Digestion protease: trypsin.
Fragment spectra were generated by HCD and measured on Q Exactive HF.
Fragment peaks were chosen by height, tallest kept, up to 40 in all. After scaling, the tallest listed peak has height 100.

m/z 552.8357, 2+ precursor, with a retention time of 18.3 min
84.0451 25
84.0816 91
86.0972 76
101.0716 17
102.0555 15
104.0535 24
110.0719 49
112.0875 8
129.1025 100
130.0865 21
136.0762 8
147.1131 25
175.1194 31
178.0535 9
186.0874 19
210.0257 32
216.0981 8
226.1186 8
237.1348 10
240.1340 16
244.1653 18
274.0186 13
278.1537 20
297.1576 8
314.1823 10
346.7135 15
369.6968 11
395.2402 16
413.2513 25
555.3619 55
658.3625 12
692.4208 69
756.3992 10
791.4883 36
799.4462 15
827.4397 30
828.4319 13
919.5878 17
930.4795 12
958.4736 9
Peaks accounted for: [(84.0816, "immonium K-NH3"), (86.0972, "immonium L/I"), (692.4208, "y6"), (555.3619, "y5"), (110.0719, "immonium H"), (791.4883, "y7"), (175.1194, "y1"), (84.0451, "immonium Q-NH3"), (413.2513, "b4"), (186.0874, "b2"), (919.5878, "y8"), (101.0716, "immonium Q"), (395.2402, "b4-H2O"), (346.7135, "y6++"), (237.1348, "internal VH"), (314.1823, "b3"), (297.1576, "b3-NH3"), (112.0875, "immonium R-NH3")]
Candidate peptides:
  GQKVHPIGIR	99%
PTMs: none
Elemental formula: C49H85N17O12
Precursor mass error: +0.4 ppm
Bond coverage: 5 of 9